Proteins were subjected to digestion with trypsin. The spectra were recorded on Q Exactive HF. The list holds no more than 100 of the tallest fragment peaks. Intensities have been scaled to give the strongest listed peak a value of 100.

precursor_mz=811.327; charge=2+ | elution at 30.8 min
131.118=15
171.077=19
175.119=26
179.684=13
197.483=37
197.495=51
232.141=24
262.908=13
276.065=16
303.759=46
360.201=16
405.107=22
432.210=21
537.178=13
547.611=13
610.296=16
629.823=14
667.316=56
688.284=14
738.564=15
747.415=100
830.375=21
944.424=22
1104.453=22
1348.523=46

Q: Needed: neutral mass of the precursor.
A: The expression (m/z − 1.00728) × 2 evaluates to 1620.639 Da.

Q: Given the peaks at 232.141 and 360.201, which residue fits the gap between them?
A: Here the gap is 128.060, a match for glutamine (Q) with its residue mass of 128.059.

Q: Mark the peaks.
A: 175.119 (y1), 232.141 (y2), 360.201 (y3), 610.296 (y5), 667.316 (y6), 830.375 (y7), 944.424 (y8), 1104.453 (y9), 1348.523 (y11), 405.107 (internal C[Carbamidomethyl]DE)

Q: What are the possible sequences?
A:
1. IC[Carbamidomethyl]DEC[Carbamidomethyl]NYGSYQGR (99%)

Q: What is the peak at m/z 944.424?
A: Ion y8 is the peak at m/z 944.424: the last 8 residues (NYGSYQGR), charge 1+.

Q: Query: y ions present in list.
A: y1, y2, y3, y5, y6, y7, y8, y9 and y11.